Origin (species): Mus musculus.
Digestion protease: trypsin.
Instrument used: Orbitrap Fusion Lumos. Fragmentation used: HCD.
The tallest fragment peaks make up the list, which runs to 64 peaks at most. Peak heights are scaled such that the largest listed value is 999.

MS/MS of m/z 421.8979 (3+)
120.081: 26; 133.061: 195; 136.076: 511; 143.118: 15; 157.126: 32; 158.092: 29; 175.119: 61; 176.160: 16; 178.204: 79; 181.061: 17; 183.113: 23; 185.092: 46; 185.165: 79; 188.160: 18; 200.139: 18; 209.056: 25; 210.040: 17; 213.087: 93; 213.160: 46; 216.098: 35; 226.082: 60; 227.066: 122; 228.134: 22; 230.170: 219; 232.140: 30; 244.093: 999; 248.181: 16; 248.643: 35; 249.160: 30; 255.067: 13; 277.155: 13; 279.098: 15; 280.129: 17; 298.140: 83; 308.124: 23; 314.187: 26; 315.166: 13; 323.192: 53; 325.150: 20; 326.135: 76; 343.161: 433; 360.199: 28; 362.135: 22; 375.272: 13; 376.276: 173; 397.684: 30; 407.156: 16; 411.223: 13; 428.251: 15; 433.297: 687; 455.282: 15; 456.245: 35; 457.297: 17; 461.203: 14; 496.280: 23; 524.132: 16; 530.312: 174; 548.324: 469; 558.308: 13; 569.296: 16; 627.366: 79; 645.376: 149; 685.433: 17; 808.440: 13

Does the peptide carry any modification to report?
Yes, list a TMT 6/10/11-plex tag on K9.

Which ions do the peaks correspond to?
y1+ = 376.276, y2+ = 433.297, y3+ = 548.324, y4+ = 645.376, y4++ = 323.192, y5+ = 808.440, b2+ = 244.093, b3+ = 343.161, b4+ = 456.245, y3-H2O+ = 530.312, y4-H2O+ = 627.366, y4-H2O++ = 314.187, b2-H2O+ = 226.082, b2-NH3+ = 227.066, b3-H2O+ = 325.150, b3-NH3+ = 326.135, a2+ = 216.098, a3+ = 315.166, a4+ = 428.251, PD-CO internal = 185.092, VI-CO internal = 185.165, QV-CO internal = 200.139, PD internal = 213.087, VI internal = 213.160, QV internal = 228.134, IY-CO internal = 249.160, IY internal = 277.155, Imm-Y = 136.076, intact tag = 230.170

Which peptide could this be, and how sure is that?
{"DQVIYPDGK[TMT6plex]": "99%"}

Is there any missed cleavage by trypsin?
None present.

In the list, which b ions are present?
b2, b3 and b4.

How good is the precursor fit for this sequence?
From the calculated m/z, 421.8976, an error of +0.7 ppm follows.

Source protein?
ATP-binding cassette sub-family D member 3 (Abcd3, P55096), residues 521 to 529.